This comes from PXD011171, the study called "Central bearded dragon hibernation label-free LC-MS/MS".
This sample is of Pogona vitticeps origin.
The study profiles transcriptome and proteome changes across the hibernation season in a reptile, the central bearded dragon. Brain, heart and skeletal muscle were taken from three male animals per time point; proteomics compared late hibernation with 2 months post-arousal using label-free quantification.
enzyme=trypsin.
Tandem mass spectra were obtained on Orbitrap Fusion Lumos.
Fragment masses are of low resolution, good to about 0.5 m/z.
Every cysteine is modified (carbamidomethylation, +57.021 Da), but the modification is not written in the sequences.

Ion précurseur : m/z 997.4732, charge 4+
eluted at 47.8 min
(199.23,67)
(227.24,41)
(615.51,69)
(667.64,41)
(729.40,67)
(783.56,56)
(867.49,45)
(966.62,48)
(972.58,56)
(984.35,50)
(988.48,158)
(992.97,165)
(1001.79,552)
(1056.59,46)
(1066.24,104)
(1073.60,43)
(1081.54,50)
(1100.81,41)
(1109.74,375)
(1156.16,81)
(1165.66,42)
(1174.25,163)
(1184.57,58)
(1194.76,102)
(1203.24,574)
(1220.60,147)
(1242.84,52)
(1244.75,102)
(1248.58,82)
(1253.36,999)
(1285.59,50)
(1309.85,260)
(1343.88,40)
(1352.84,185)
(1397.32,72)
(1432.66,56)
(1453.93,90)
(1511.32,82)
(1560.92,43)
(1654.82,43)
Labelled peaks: a2 199.23, b2 227.24, y5 615.51, y6 729.40, b8 867.49, b9 966.62, y8 972.58, y17²⁺ 1001.79, y9-NH3 1056.59, y18²⁺ 1066.24, y9 1073.60, b10 1081.54, y19²⁺ 1109.74, y31³⁺ 1156.16, y20²⁺ 1174.25, y10 1220.60, y34-H2O³⁺ or y34-NH3³⁺ 1248.58, y22²⁺ 1253.36, y23²⁺ 1309.85, y12 1432.66, y26²⁺ 1453.93, y27²⁺ 1511.32, y28²⁺ 1560.92
Leading candidate: IISAHGCKVDNSSLTGESEPQTRSPDFTNENPLETR
Confidence: very strong, 99%
PTMs: only the fixed ones
Elemental formula: C165H264N50O63S
Explained intensity: 66%
Protein match: Sodium/potassium-transporting ATPase subunit alpha (ATP1A1, A0ABM5FQV5)
Residues: 204-239
Measured neutral mass: 3985.864 Da